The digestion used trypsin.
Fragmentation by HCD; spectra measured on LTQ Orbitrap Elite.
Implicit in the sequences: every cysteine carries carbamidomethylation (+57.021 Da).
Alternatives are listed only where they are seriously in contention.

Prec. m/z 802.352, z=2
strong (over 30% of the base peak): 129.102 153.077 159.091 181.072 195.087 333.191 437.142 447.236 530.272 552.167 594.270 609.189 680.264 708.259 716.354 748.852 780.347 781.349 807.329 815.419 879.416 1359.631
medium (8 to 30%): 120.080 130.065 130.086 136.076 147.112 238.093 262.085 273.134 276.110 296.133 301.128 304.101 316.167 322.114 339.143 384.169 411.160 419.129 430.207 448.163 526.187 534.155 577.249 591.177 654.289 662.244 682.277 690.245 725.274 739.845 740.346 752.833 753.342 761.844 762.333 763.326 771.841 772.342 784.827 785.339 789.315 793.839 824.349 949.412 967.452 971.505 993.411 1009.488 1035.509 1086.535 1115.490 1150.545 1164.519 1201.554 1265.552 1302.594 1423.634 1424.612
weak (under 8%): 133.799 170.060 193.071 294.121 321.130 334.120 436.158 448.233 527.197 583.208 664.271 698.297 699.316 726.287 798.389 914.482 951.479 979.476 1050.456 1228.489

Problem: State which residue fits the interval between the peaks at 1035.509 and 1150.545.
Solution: Observed difference: 115.036. Matching residue: aspartate (D). Residue mass: 115.027.

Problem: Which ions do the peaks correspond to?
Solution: 147.112 [y1 +K]; 333.191 [y2 +W]; 447.236 [y3 +N]; 594.270 [y4 +M(+15.99)]; 780.347 [y5 +W]; 879.416 [y6 +V]; 1035.509 [y8 +GV]; 1150.545 [y9 +D]; 1265.552 [y10 +D]; 1423.634 [y12 +GT]; 181.072 [b1 +(+43.01)-H]; 238.093 [b2 +G]; 339.143 [b3 +T]; 725.274 [b7]; 824.349 [b8 +V]; 129.102 [y1-H2O]; 130.086 [y1-NH3]; 316.167 [y2-NH3]; 430.207 [y3-NH3]; 530.272 [y4-CH4SO]; 577.249 [y4-NH3]; 716.354 [y5-CH4SO]; 763.326 [y5-NH3]; 815.419 [y6-CH4SO]; 914.482 [y7-CH4SO]; 971.505 [y8-CH4SO]; 1086.535 [y9-CH4SO]; 1201.554 [y10-CH4SO]; 1359.631 [y12-CH4SO]; 321.130 [b3-H2O]; 436.158 [b4-H2O]; 153.077 [a1]; 793.839 [parent-NH3 2+]; 448.163 [internal WM(+15.99)N]; 159.091 [imm(W)]

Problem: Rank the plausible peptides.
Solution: (+43.01)-HGTDDGVVWM(+15.99)NWK, 85%